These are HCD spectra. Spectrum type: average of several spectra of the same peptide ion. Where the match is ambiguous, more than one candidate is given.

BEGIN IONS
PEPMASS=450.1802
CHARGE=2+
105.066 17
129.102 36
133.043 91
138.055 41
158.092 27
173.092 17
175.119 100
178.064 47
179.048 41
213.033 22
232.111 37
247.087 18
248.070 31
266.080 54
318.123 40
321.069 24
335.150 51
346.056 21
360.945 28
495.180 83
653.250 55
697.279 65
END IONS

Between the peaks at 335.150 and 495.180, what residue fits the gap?
Here the gap is 160.030, a match for cysteine (C) with carbamidomethylation with its residue mass of 160.031.

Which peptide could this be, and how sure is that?
M[Oxidation]VASC[Carbamidomethyl]C[Carbamidomethyl]R
How sure: 0.99

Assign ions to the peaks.
y1 175.12, immonium C(cam) 133.04, y3 495.18, y5 653.25, y2 335.15, y2-NH3 318.12, y1-NH3 158.09

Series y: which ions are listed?
y1, y2, y3 and y5.

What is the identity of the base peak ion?
The ion y1 gives the peak at m/z 175.119; it corresponds to the last residue (R), charge 1+.

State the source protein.
Ryanodine receptor 3 (RYR3, Q15413), residues 2089 to 2095.